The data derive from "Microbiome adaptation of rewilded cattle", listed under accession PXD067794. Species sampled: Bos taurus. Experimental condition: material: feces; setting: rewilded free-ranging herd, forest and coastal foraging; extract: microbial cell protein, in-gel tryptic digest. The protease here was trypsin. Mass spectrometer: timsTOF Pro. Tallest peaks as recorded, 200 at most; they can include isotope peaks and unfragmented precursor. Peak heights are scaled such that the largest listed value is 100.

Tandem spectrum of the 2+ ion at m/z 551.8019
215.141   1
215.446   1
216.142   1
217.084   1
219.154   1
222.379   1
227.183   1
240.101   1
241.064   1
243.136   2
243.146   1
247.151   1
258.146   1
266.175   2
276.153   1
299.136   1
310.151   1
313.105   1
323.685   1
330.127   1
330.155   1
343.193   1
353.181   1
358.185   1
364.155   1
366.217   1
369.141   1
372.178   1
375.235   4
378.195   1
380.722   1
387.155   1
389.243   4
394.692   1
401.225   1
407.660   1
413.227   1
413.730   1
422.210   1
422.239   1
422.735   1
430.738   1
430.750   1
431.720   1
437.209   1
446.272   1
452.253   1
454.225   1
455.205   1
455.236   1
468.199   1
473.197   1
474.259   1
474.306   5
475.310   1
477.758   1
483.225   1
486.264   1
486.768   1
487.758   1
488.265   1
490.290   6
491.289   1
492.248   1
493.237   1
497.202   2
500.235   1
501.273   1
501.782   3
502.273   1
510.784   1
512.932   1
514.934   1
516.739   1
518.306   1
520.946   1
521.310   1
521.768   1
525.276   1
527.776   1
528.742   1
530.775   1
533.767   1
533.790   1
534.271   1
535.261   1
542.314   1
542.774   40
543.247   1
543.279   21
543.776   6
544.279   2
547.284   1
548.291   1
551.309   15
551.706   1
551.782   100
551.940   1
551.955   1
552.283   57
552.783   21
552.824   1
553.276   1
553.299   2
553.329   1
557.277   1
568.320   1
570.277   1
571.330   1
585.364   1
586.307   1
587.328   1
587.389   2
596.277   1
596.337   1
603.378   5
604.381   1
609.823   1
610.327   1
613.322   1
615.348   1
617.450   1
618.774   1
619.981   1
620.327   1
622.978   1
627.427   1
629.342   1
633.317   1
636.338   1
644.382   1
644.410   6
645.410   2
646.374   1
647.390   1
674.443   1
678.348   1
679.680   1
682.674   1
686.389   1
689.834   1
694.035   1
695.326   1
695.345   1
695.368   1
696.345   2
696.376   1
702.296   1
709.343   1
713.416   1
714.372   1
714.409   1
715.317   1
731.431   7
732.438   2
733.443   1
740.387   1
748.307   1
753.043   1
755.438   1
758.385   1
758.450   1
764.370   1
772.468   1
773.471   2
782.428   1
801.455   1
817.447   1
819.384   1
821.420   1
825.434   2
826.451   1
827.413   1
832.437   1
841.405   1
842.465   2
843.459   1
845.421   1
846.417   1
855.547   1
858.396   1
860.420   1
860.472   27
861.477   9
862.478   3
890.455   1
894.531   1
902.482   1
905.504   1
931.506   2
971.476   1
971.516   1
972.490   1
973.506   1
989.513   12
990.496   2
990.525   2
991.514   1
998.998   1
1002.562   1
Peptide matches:
#1 IEQ(+0.98)QLTLEK: 99%
Modified residues: deamidation on Q3 | Molecular formula: C48H83N11O18 | Theoretical neutral mass: 1101.5918 Da | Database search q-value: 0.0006 | Taxon: Bos taurus | Precursor neutral mass: 1101.589 Da
Ions assigned: 215.141 (a2) | 243.136 (b2) | 258.146 (y2-H2O) | 276.153 (y2) | 366.217 (y6 2+) | 369.141 (internal-EQ(+0.98)Q-H2O) | 372.178 (b3) | 387.155 (internal-EQ(+0.98)Q) | 389.243 (y3) | 430.738 (y7 2+) | 486.264 (y8-H2O 2+) | 486.768 (y8-H2O 2+ M+1) | 490.290 (y4) | 491.289 (y4 M+1) | 500.235 (b4) | 585.364 (y5-H2O) | 603.378 (y5) | 604.381 (y5 M+1) | 613.322 (b5) | 696.345 (b6-H2O) | 713.416 (y6-H2O) | 714.372 (b6) | 714.409 (y6-NH3) | 731.431 (y6) | 732.438 (y6 M+1) | 733.443 (y6 M+2) | 842.465 (y7-H2O) | 860.472 (y7) | 861.477 (y7 M+1) | 862.478 (y7 M+2) | 971.516 (y8-H2O) | 972.490 (y8-NH3) | 989.513 (y8) | 990.525 (y8 M+1)